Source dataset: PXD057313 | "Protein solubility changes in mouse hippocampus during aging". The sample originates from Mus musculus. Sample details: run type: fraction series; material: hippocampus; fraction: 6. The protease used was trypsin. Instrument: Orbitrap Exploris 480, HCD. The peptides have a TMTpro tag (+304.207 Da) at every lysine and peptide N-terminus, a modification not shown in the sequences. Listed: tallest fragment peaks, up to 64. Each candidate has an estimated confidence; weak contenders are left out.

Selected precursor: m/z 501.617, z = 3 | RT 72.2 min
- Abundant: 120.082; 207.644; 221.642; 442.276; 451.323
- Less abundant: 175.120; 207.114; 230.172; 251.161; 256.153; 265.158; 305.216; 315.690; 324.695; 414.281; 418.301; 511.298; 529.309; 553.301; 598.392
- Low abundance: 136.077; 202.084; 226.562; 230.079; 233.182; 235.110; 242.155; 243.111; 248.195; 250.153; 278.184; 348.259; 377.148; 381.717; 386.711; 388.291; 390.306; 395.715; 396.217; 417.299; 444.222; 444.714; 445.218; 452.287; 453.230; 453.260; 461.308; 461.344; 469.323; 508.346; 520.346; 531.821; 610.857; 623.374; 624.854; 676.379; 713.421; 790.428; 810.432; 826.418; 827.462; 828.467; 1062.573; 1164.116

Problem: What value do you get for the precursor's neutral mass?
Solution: Multiplying (m/z − 1.00728) by 3 gives a neutral mass of 1501.829 Da.

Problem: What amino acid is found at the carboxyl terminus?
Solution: Lysine [K].

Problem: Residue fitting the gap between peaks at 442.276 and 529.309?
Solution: For a gap of 87.033, the match is serine (S), with residue mass 87.032.

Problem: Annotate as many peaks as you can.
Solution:
451.323 y1+ +K
598.392 y2+ +F
713.421 y3+ +D
827.462 y4+ +N
442.276 b1+ +H
221.642 b1++
529.309 b2+ +S
265.158 b2++
676.379 b3+ +F
790.428 b4+ +N
395.715 b4++
453.230 b5++ +D
810.432 y4-NH3+
511.298 b2-H2O+
256.153 b2-H2O++
386.711 b4-H2O++
444.222 b5-H2O++
444.714 b5-NH3++
414.281 a1+
202.084 int(ND-CO)
207.114 int(SF-CO)
230.079 int(ND)
235.110 int(SF)
377.148 int(FND)
120.082 imm(F)
305.216 whole tag

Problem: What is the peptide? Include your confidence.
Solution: HSFNDFK
Posterior probability: 99%
Also possible: none found

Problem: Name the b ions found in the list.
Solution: b1, b2, b3, b4 and b5.